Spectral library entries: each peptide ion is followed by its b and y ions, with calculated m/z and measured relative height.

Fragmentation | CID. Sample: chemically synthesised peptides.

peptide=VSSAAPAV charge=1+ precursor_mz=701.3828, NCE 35
286.1761	1000 = y3
345.1768	10 = b4
357.2133	110 = y4
416.2140	460 = b5
428.2504	30 = y5
513.2667	80 = b6
515.2824	60 = y6
584.3038	390 = b7
602.3144	80 = y7

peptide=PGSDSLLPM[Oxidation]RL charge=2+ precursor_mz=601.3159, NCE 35
242.1135	40 = b3
288.2030	10 = y2
357.1405	310 = b4
435.2384	20 = y3
444.1725	30 = b5
532.2912	1000 = y4
535.7686	90 = b10^2
552.7896	30 = y10^2
557.2566	90 = b6
645.3752	270 = y5
670.3406	320 = b7
758.4593	100 = y6
767.3934	10 = b8
845.4913	220 = y7
960.5182	30 = y8
1047.5503	50 = y9
1104.5718	50 = y10

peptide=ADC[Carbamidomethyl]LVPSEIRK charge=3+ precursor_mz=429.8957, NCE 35
187.0713	80 = b2
347.1020	70 = b3
365.2163	230 = y6^2
414.7505	200 = y7^2
460.1860	20 = b4
471.2926	190 = y8^2
551.3079	1000 = y9^2
559.2545	30 = b5
608.8214	90 = y10^2
729.4254	60 = y6